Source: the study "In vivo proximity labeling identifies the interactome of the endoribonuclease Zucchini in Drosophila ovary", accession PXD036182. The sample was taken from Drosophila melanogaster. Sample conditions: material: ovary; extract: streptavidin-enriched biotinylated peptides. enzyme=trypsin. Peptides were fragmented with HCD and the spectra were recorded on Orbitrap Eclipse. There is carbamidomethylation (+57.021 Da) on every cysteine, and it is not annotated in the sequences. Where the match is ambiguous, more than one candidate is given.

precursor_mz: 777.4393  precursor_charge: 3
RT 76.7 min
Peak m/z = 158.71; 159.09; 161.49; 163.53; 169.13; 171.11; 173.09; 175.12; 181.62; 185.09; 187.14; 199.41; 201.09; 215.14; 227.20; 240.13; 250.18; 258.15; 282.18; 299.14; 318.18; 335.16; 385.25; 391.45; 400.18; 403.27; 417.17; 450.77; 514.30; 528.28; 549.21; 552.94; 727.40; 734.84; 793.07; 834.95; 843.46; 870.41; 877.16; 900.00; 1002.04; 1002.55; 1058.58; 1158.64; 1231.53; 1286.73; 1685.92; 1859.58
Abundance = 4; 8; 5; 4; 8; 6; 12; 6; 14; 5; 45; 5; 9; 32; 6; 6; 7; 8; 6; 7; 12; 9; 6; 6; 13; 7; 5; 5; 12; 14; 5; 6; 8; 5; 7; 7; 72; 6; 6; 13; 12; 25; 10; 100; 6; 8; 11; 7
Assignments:
159.09 → imm W
171.11 → int(LG)
175.12 → y1
185.09 → int(PS)
187.14 → a2
215.14 → b2
299.14 → int(PSN)
318.18 → int(LGF)
385.25 → b4
400.18 → int(PSNT)
514.30 → b5-H2O
528.28 → int(PSNTK)
834.95 → y14-NH3++
843.46 → y14++
900.00 → y15++
1002.04 → y17++
1002.55 → y17++ M+1
1058.58 → y18++
1158.64 → y9
1286.73 → y10
1685.92 → y14
Suggested sequence: TLLGFIPSNTKPFNVVQWLR
Match probability: 90%
Modified residues: none
Molecular formula: C111H172N28O27
Error: +0.6 ppm
Backbone bonds with an ion: 8 of 19
Organism: Drosophila melanogaster
Neutral mass: 2329.296 Da
Order not shown by the fragments: T1-L2, P7-T10, P12-L19